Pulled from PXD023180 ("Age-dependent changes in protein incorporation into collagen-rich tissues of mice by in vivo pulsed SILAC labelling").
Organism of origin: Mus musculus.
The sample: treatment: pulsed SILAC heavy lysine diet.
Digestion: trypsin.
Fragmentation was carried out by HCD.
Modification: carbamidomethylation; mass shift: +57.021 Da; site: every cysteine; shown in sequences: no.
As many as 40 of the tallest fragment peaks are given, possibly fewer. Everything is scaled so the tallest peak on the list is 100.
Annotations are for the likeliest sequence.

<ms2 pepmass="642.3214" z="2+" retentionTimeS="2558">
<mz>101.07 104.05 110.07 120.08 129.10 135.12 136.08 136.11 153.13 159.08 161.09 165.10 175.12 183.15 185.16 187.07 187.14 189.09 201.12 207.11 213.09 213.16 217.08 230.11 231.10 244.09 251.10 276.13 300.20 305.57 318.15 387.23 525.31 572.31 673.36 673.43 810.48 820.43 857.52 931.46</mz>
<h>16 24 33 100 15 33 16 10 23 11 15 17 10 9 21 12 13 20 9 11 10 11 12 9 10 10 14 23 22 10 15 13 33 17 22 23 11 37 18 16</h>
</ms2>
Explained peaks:
  101.07 immonium Q
  120.08 immonium F
  135.12 y1-H2O
  136.11 y1-NH3
  153.13 y1
  159.08 int(TG)
  161.09 a2
  189.09 b2
  276.13 int(FQ)
  300.20 y2
  318.15 b3-H2O
  387.23 y3
  572.31 y5
  673.36 y6
  820.43 y7
  931.46 y8-NH3
Rank 1: TSFQFTGQSFK[Label:13C(6)] [secure, 99%]
Calculated mass: 1282.6289 Da
Mass error: -0.5 ppm
Bonds covered: 7 of 10
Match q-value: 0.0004
Protein match: Titin (Ttn, A2ASS6)
Protein positions: 34591-34601
Observed mass: 1282.628 Da